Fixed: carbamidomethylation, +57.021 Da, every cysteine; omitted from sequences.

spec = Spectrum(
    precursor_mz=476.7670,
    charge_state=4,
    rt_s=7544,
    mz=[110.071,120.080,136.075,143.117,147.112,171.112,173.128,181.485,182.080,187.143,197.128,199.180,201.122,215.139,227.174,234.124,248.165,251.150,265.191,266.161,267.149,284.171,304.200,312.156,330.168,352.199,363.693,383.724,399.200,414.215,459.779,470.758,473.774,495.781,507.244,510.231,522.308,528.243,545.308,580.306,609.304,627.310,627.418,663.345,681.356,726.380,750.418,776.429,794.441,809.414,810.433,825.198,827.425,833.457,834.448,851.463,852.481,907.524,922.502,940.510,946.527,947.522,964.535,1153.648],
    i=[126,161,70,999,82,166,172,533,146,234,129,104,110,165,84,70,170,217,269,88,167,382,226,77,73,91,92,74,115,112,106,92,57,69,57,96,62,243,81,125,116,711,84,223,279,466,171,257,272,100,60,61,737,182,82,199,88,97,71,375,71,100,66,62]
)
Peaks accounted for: 147.112 = y1, 851.463 = y8, 964.535 = y9, 827.425 = b7, 414.215 = b7²⁺, 940.510 = b8, 470.758 = b8²⁺, 201.122 = y2-NH3, 833.457 = y8-H2O, 946.527 = y9-H2O, 947.522 = y9-NH3, 473.774 = y9-H2O²⁺, 681.356 = b6-H2O, 809.414 = b7-H2O, 922.502 = b8-H2O, 136.075 = immonium Y
Peptide: QLKEAEQILATAVYQAK [90%]
Precursor mass error: -1.4 ppm | Share of listed intensity explained: 24% | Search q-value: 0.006 | Measured neutral mass: 1903.039 Da

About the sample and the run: The origin of the sample is Homo sapiens. Sample conditions: strain: HEK293T; material: cells; genotype: overexpression of FLAG-tagged LARS; extract: anti-FLAG affinity purification, in-gel digest of LARS band. enzyme=trypsin. The mass spectrometer used for acquisition was Orbitrap Eclipse.